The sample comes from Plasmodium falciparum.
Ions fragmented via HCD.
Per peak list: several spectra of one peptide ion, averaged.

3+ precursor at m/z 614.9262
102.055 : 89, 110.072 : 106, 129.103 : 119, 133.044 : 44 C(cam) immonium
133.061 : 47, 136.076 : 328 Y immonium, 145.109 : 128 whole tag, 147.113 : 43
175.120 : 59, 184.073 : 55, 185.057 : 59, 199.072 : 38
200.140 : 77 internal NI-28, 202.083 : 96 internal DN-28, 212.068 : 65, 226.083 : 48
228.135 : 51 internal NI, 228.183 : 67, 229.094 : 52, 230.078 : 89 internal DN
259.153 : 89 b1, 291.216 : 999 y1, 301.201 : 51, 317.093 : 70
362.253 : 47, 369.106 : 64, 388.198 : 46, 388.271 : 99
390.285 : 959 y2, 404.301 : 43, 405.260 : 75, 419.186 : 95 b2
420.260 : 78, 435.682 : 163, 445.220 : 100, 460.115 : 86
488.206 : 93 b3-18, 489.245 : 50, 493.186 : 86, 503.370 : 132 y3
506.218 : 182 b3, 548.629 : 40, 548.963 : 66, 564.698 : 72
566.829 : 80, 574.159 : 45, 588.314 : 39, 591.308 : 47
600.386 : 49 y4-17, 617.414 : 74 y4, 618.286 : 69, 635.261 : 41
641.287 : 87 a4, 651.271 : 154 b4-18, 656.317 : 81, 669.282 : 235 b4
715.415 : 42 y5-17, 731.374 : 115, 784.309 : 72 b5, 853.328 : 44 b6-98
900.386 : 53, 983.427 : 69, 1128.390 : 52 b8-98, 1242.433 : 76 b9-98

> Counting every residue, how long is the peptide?
Number of residues: 12.

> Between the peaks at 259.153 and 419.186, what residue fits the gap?
They sit 160.033 apart, and that matches cysteine (C) with carbamidomethylation (residue mass 160.031).

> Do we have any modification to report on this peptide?
Yes, specifically an iTRAQ 4-plex tag on the N-terminus, carbamidomethylation on C2, phosphorylation on S6, carbamidomethylation on C7 and an iTRAQ 4-plex tag on K12.

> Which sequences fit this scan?
(itraq4)-NC(cam)SYDS(ph)C(cam)DNIVK(itraq4) 0.99

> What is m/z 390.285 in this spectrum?
The peak at m/z 390.285 belongs to y2, i.e. the last 2 residues (VK), charge 1+.

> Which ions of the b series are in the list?
b1, b2, b3, b4 and b5.

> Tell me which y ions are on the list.
y1, y2, y3 and y4.